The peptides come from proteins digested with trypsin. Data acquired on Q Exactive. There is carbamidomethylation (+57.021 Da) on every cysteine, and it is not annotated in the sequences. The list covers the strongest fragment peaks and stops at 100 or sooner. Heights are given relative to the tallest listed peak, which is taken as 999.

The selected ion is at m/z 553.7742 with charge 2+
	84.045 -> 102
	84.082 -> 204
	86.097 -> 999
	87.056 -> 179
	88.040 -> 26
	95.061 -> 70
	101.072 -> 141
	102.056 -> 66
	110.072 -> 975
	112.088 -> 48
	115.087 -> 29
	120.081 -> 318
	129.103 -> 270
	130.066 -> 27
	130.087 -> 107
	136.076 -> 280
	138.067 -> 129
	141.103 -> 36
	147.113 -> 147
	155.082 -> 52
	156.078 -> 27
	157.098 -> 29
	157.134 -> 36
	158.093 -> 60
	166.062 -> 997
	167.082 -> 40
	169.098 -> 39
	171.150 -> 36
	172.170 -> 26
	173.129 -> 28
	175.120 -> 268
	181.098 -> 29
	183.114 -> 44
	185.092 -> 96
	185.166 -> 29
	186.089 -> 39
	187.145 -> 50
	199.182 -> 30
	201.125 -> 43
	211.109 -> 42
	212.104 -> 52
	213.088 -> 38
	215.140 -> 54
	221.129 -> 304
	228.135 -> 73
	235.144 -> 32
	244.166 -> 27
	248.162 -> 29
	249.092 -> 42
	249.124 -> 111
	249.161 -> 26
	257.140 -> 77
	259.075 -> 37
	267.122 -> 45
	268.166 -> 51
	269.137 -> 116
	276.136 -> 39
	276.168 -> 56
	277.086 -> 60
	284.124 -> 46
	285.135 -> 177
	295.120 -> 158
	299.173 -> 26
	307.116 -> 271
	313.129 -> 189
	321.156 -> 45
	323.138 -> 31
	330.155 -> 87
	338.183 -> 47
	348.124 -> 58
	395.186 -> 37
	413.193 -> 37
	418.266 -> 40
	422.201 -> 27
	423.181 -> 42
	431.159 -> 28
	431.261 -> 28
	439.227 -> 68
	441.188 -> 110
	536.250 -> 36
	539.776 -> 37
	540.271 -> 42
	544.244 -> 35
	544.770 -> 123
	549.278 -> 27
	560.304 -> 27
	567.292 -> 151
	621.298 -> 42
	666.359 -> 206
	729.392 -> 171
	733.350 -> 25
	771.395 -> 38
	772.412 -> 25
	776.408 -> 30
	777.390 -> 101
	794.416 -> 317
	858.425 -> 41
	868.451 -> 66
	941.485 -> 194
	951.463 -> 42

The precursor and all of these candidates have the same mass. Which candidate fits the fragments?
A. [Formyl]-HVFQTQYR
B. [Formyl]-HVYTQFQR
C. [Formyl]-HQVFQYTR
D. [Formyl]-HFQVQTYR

Choice D, [Formyl]-HFQVQTYR.

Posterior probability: 90%
Identified fragments:
  84.045 immonium Q-NH3
  101.072 immonium Q
  110.072 immonium H
  112.088 immonium R-NH3
  120.081 immonium F
  136.076 immonium Y
  138.067 a1
  158.093 y1-NH3
  166.062 b1
  175.120 y1
  228.135 QV internal
  276.136 FQ internal
  285.135 a2
  295.120 b2-H2O
  313.129 b2
  321.156 y2-NH3
  338.183 y2
  413.193 a3
  422.201 y3-NH3
  423.181 b3-H2O
  439.227 y3
  441.188 b3
  544.770 parent-H2O²⁺
  549.278 y4-H2O
  567.292 y4
  666.359 y5
  776.408 y6-H2O
  777.390 y6-NH3
  794.416 y6
  941.485 y7